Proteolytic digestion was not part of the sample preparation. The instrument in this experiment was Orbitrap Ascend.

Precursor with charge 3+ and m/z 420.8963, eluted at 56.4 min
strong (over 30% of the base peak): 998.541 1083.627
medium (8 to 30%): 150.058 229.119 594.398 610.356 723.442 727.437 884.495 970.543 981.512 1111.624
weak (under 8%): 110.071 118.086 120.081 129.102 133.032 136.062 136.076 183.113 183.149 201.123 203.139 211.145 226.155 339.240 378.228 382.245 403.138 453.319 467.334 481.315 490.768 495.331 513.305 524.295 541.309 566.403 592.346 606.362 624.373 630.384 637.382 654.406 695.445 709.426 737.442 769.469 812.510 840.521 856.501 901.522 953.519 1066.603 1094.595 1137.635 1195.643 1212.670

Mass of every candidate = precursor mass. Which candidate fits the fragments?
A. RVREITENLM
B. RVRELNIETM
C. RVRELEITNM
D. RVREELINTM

Candidate A, RVREITENLM. Matched b and y ions stand at 6 for A, 3 for B, 3 for C and 2 for D.

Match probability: 99%
Explained peaks:
  150.058 y1+ +M
  654.406 b5+
  378.228 b6++ +T
  884.495 b7+ +E
  998.541 b8+ +N
  1111.624 b9+ +L
  120.081 b2-NH3++
  524.295 b4-NH3+
  637.382 b5-NH3+
  737.442 b6-H2O+
  981.512 b8-NH3+
  490.768 b8-H2O++
  1094.595 b9-NH3+
  856.501 a7+
  970.543 a8+
  1083.627 a9+